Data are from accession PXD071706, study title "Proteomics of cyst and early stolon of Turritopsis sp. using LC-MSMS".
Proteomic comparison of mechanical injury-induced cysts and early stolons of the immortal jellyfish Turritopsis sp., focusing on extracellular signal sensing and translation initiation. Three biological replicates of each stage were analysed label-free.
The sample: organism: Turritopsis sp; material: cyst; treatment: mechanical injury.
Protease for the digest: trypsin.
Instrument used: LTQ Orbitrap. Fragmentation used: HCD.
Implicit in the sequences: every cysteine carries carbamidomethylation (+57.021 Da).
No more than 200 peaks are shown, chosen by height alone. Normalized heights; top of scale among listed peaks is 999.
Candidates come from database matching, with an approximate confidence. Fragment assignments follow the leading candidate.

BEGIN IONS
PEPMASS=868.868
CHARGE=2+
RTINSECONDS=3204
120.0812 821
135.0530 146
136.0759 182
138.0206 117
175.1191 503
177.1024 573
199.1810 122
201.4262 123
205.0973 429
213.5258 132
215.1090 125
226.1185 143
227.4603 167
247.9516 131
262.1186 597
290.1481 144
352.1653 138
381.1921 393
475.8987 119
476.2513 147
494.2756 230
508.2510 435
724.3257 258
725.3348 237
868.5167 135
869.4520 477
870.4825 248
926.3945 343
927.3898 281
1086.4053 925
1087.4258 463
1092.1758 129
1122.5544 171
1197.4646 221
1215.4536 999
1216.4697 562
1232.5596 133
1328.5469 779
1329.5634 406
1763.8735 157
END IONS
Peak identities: y1 +R 175.1191; y2 +D 290.1481; y4 +FA 508.2510; y8 926.3945; y9 +C 1086.4053; y10 +E 1215.4536; y11 +L 1328.5469; b2 +GF 205.0973; b3 +G 262.1186; y10-H2O 1197.4646; a2 177.1024; int FGF 352.1653; imm(F) 120.0812; y8 13C 927.3898
Peptide: GFGFLECSSEDFADR
Estimated probability: 99%
Modified residues: only the fixed ones
Molecular formula: C75H105N19O27S
Calculated mass: 1735.7148 Da
Cleavages seen: 9 of 14
Measured neutral mass: 1735.721 Da